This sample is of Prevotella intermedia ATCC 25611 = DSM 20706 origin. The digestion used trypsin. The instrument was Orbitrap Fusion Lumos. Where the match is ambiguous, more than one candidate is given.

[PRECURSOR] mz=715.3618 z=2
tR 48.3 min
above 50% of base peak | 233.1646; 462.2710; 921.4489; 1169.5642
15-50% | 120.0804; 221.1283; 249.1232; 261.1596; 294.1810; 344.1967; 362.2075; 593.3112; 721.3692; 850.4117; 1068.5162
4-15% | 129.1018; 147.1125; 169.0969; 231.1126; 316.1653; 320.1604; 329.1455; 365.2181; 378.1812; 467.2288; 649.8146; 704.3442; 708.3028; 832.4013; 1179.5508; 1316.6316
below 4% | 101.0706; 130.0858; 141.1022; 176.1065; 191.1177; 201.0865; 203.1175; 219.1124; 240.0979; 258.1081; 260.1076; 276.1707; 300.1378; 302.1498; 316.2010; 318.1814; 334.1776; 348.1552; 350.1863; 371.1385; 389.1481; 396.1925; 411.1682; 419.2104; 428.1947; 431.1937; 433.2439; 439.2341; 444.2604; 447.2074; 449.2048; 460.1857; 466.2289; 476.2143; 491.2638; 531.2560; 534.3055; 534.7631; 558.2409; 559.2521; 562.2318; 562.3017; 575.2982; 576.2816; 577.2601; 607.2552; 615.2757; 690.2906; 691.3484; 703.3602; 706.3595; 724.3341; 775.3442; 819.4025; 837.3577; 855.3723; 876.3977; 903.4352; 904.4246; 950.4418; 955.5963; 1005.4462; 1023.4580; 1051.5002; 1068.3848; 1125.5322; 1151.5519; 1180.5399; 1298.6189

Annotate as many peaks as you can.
[(101.0706, "Imm-Q"), (120.0804, "Imm-F"), (129.1018, "y1-H2O"), (130.0858, "y1-NH3"), (141.1022, "int PA-CO"), (147.1125, "y1"), (169.0969, "int PA"), (191.1177, "int FA-CO"), (201.0865, "int AE"), (219.1124, "int FA"), (221.1283, "int FT-CO"), (231.1126, "int FT-H2O"), (233.1646, "a2"), (240.0979, "int EQ-H2O"), (249.1232, "int FT"), (258.1081, "int EQ"), (260.1076, "int QM"), (261.1596, "b2"), (276.1707, "y2-H2O"), (294.1810, "y2"), (300.1378, "int MPA"), (302.1498, "int TFA-H2O"), (316.1653, "int PAF"), (320.1604, "int TFA"), (329.1455, "int AEQ"), (344.1967, "b3-H2O"), (348.1552, "int FAE"), (362.2075, "b3"), (365.2181, "y3"), (371.1385, "int EQM-H2O"), (378.1812, "int FTF-H2O"), (389.1481, "int EQM"), (396.1925, "int FTF"), (428.1947, "int QMPA"), (444.2604, "y4-H2O"), (447.2074, "int MPAF"), (449.2048, "int TFAE"), (460.1857, "int AEQM"), (462.2710, "y4"), (467.2288, "int FTFA"), (476.2143, "int FAEQ"), (491.2638, "b4-H2O"), (534.7631, "y9²⁺"), (562.3017, "b5-H2O"), (576.2816, "y5-NH3"), (593.3112, "y5"), (649.8146, "y11-H2O²⁺"), (691.3484, "b6-H2O"), (704.3442, "y6-NH3"), (706.3595, "precursor-H2O²⁺"), (721.3692, "y6"), (819.4025, "b7-H2O"), (832.4013, "y7-H2O"), (850.4117, "y7"), (903.4352, "y8-H2O"), (904.4246, "y8-NH3"), (921.4489, "y8"), (950.4418, "b8-H2O"), (1051.5002, "y9-NH3"), (1068.5162, "y9"), (1151.5519, "y10-H2O"), (1169.5642, "y10"), (1298.6189, "y11-H2O"), (1316.6316, "y11")]

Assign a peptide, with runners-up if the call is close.
- IFTFAEQMPAFK, near certain, 99%

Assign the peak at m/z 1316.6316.
What appears at m/z 1316.6316 is y11, namely the last 11 residues (FTFAEQMPAFK), charge 1+.

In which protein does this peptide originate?
Energy transducer TonB (CTM59_03910, A0A2M8TMU7), residues 196 to 207; it is shared, with other genes numbering 5.

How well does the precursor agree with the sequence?
The m/z calculates to 715.3629, so the error is -1.5 ppm.

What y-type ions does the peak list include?
y1, y2, y3, y4, y5, y6, y7, y8, y9, y10 and y11.